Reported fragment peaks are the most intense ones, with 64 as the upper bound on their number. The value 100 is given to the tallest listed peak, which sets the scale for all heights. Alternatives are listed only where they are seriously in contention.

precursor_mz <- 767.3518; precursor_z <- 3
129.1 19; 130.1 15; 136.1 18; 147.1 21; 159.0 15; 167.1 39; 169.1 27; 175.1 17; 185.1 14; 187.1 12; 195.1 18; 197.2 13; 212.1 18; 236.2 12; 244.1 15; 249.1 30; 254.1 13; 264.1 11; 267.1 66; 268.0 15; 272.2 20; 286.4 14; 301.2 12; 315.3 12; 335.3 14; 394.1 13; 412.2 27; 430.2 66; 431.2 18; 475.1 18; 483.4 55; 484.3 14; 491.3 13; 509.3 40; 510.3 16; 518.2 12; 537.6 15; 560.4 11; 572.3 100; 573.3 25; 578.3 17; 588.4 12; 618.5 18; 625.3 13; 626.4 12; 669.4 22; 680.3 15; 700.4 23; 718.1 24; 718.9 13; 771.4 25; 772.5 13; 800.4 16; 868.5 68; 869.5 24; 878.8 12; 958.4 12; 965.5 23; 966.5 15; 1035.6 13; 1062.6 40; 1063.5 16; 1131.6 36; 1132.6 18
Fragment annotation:
y1	175.1
y5	475.1
y6	572.3
y7	700.4
y8	771.4
y9	868.5
y10	965.5
y10²⁺	483.4
b2	267.1
b3	430.2
b4²⁺	264.1
b7	800.4
y2-H2O	244.1
y11-NH3	1035.6
b2-H2O	249.1
b4-H2O	509.3
imm Y	136.1
b3 M+1	431.2
b4-H2O M+1	510.3
y6 M+1	573.3
y8 M+1	772.5
y9 M+1	869.5
Peptide matches:
* EHYPVSSPSS[Phospho]PSPPAQPGGVSR (tentative)
* EHYPVSSPSSPS[Phospho]PPAQPGGVSR (speculative)
* EHYPVSS[Phospho]PSSPSPPAQPGGVSR (speculative)
* EHYPVSSPS[Phospho]SPSPPAQPGGVSR (speculative)
Positional isomers that this scan does not fully resolve.
Protein match: Ankyrin repeat domain-containing protein 17 (Ankrd17, Q99NH0)

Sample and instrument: Organism: Mus musculus. These spectra were measured on Orbitrap Fusion Lumos. Low-resolution MS/MS; allow 0.5 m/z on fragment masses.